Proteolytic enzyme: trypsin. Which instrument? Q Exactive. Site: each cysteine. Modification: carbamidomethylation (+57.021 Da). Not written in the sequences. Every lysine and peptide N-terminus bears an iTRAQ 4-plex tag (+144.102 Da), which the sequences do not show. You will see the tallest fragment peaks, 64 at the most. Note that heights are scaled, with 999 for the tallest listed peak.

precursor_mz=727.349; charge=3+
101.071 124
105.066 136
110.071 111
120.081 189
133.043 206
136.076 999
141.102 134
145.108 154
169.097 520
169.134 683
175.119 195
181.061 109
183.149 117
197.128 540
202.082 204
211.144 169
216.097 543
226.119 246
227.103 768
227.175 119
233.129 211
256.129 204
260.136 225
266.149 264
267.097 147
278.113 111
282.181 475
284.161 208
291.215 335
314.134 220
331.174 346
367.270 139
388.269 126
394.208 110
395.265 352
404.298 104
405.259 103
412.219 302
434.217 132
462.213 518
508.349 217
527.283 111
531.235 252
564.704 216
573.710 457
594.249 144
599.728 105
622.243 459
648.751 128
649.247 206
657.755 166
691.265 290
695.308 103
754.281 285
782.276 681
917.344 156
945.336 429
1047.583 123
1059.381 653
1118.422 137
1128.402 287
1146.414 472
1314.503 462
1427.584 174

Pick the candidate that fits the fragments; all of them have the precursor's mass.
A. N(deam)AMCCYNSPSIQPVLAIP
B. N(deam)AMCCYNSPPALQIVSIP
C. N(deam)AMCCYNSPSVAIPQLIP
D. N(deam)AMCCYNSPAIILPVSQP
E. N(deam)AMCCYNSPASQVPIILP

Option D: N(deam)AMCCYNSPAIILPVSQP. Number of matched b and y ions: 8 for A, 8 for B, 8 for C, 11 for D and 9 for E.

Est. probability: 99%
Labelled peaks: {"immonium Q": 101.071, "immonium C(cam)": 133.043, "immonium Y": 136.076, "PA-CO internal": 141.102, "cleaved tag": 145.108, "PA internal": 169.097, "PV-CO internal": 169.134, "LP-CO internal": 183.149, "PV internal": 197.128, "NS internal": 202.082, "LP internal": 211.144, "SQ internal": 216.097, "y2-H2O": 226.119, "y2-NH3": 227.103, "II internal": 227.175, "SPA internal": 256.129, "b1": 260.136, "PVS-H2O internal": 266.149, "YN internal": 278.113, "PAI internal": 282.181, "PVS internal": 284.161, "y3-NH3": 314.134, "b2": 331.174, "PAII internal": 395.265, "y4-H2O": 412.219, "a3": 434.217, "b3": 462.213, "PAIIL internal": 508.349, "y5": 527.283, "a4": 594.249, "b4": 622.243, "a5": 754.281, "b5": 782.276, "a6": 917.344, "b6": 945.336, "b7": 1059.381, "a8": 1118.422, "b8-H2O": 1128.402, "b8": 1146.414, "b10": 1314.503, "b11": 1427.584}